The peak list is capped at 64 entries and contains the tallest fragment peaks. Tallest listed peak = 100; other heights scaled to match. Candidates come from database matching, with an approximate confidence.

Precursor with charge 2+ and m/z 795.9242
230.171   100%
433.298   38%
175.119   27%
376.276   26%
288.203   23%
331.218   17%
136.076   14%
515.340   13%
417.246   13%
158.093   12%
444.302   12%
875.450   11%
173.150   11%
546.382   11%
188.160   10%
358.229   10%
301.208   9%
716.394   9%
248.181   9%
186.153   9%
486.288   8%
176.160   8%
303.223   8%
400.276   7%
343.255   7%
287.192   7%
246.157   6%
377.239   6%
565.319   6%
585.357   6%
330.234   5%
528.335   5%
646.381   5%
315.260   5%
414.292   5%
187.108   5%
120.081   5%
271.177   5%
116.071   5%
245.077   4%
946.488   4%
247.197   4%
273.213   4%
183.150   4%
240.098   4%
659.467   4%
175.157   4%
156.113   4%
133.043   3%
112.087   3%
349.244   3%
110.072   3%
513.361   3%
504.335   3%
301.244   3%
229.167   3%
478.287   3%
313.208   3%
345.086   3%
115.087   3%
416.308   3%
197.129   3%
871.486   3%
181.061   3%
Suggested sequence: (tmt)-TLAMNDAIDELR
Estimated confidence: high
Theoretical neutral mass: 1589.8286 Da
Error: +3.3 ppm
Explained intensity: 46%
Bond coverage: 9 of 11
Neutral mass: 1589.834 Da
Order not fixed by the main ion series: N5-D6, I8-D9
Labelled peaks:
  112.087 Imm-R-NH3
  158.093 y1-NH3
  175.119 y1
  230.171 intact tag
  271.177 y2-NH3
  288.203 y2
  303.223 a1
  331.218 b1
  416.308 a2
  417.246 y3
  444.302 b2
  515.340 b3
  646.381 b4
  716.394 y6
  875.450 b6
  946.488 b7

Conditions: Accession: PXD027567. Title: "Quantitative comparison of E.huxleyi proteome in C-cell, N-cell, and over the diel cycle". Species sampled: Emiliania huxleyi. Proteins were proteolysed with trypsin. Spectra from Q Exactive HF, fragmentation method HCD.